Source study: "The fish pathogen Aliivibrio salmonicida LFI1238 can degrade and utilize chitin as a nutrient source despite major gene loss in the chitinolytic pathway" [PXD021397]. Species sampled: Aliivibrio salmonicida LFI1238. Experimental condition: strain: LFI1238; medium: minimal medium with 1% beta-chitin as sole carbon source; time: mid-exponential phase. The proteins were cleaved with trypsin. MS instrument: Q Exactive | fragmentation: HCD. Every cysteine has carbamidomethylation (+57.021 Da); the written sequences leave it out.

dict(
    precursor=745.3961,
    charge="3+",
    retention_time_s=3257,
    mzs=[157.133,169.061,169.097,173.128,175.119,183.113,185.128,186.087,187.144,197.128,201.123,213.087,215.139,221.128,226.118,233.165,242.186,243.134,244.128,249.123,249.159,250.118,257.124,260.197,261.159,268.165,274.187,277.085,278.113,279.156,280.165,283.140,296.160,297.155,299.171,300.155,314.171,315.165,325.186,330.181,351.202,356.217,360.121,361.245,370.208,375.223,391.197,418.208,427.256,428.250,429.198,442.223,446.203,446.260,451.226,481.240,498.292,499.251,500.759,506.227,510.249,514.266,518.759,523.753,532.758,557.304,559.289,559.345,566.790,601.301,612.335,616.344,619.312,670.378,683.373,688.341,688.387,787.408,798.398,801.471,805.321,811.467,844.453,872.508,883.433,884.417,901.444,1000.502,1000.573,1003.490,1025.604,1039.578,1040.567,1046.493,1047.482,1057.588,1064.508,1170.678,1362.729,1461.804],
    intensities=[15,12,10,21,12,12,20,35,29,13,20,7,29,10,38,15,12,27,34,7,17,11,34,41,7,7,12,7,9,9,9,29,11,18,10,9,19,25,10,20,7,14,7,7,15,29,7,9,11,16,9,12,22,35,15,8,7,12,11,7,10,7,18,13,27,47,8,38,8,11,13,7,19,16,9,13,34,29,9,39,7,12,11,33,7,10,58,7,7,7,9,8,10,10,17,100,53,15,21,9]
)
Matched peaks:
* 157.133 = internal-AI-CO
* 169.097 = internal-PA
* 185.128 = internal-AI
* 186.087 = internal-AN
* 215.139 = internal-IE-CO
* 242.186 = b2
* 243.134 = internal-IE
* 244.128 = internal-DK
* 250.118 = internal-NY-CO
* 257.124 = internal-GQA
* 260.197 = y2
* 277.085 = internal-EM(+15.99)
* 278.113 = internal-NY
* 283.140 = internal-PAN
* 296.160 = internal-AIE-H2O
* 299.171 = internal-IGQ
* 300.155 = internal-LAD
* 314.171 = internal-AIE
* 315.165 = internal-ADK
* 356.217 = internal-IEL
* 370.208 = internal-IGQA
* 375.223 = y3
* 391.197 = internal-NYI
* 427.256 = internal-AIEL
* 428.250 = y4-H2O
* 429.198 = internal-ELAD
* 442.223 = b8-H2O^2+
* 446.203 = internal-PANY
* 446.260 = y4
* 451.226 = b8^2+
* 506.227 = internal-KEM(+15.99)T
* 523.753 = b9-H2O^2+
* 532.758 = b9^2+
* 559.289 = internal-PANYI
* 559.345 = y5
* 601.301 = b5-H2O
* 619.312 = b5
* 670.378 = y6-H2O
* 688.387 = y6
* 787.408 = b7
* 801.471 = y7
* 872.508 = y8
* 883.433 = b8-H2O
* 884.417 = b8-NH3
* 901.444 = b8
* 1000.573 = y9
* 1039.578 = y10-H2O
* 1040.567 = y10-NH3
* 1046.493 = b9-H2O
* 1047.482 = b9-NH3
* 1057.588 = y10
* 1064.508 = b9
* 1170.678 = y11
Match: LKEM(+15.99)TPANYIGQAIELADKL
Estimated confidence: 0.99
Elemental formula: C99H164N24O32S
Explained intensity: 66%
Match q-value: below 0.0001
Species: Aliivibrio salmonicida
Neutral mass: 2233.166 Da